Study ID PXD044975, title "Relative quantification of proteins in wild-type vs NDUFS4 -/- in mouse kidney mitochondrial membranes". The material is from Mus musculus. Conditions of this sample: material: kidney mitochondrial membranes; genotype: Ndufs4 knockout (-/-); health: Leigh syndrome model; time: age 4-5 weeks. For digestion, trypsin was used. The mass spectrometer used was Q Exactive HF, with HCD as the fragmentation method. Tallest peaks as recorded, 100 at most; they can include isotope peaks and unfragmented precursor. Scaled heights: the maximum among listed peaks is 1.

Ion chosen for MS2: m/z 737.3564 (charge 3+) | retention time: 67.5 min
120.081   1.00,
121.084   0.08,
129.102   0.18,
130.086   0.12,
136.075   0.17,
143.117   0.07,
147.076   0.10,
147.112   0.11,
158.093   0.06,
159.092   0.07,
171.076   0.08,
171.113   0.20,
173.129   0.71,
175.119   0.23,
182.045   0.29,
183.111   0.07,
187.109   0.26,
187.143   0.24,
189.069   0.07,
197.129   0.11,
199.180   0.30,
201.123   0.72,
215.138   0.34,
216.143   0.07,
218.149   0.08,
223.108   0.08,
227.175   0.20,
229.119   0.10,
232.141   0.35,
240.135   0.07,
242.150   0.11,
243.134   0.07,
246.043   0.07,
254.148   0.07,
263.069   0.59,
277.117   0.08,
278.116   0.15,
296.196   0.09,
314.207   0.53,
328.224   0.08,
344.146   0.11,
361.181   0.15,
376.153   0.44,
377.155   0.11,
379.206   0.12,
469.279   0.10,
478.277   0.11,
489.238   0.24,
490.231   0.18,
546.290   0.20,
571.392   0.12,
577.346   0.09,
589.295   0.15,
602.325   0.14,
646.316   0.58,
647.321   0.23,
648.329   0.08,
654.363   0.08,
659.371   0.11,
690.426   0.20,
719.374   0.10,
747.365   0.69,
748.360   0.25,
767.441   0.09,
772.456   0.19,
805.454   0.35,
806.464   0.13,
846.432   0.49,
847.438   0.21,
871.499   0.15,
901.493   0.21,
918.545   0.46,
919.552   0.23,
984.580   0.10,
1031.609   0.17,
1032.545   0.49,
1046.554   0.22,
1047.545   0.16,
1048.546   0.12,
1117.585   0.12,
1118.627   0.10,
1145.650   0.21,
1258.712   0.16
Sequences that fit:
- DM(ox)ILLDDNFASIVTGVEEGR	0.99
PTMs: oxidation on M2; Precursor mass error: -4.5 ppm; Matched intensity: 41%; Cleavages seen: 14 of 19; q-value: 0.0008; Cleavage: one end was not made by the enzyme
Peak annotations:
175.119: y1
232.141: y2
361.181: y3
490.231: y4
589.295: y5
646.316: y6
747.365: y7
846.432: y8
1046.554: y10
1117.585: y11
263.069: b2
376.153: b3
489.238: b4
602.325: b5
158.093: y1-NH3
296.196: internal IVT-H2O
314.207: internal IVT
344.146: internal LDD
120.081: imm(F)
121.084: imm(F) M+1
377.155: b3 M+1
647.321: y6 M+1
648.329: y6 M+2
847.438: y8 M+1